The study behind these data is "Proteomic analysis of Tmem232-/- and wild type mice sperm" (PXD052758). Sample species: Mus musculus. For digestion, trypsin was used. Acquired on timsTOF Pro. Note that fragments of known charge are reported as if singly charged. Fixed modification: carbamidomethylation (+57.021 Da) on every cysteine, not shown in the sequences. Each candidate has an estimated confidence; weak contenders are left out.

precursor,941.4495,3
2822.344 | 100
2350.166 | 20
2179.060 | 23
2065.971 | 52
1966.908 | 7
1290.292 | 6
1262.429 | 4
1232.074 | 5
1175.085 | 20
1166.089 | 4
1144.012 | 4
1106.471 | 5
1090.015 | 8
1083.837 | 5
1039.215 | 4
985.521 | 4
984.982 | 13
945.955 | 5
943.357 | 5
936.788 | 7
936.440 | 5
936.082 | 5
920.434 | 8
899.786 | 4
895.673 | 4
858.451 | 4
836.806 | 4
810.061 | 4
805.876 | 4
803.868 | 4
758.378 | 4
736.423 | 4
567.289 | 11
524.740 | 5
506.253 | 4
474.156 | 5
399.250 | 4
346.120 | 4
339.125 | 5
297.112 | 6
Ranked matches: {"TDEQGLIVEDLVEEVGREEDPHEGK": "highly likely"}
Modifications: none; Error: +0.5 ppm; Cleavages seen: 6 of 24; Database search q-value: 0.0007; Source protein: Ras GTPase-activating protein 1 (Rasa1, E9PYG6); Position in protein: 316-340; Taxon: Mus musculus
Ion assignments: parent (2822.344), y18 (2065.971), y19 (2179.060), y21++ (1175.085), y5 (567.289), y17 (1966.908), y21-H2O++ (1166.089), b3 (346.120)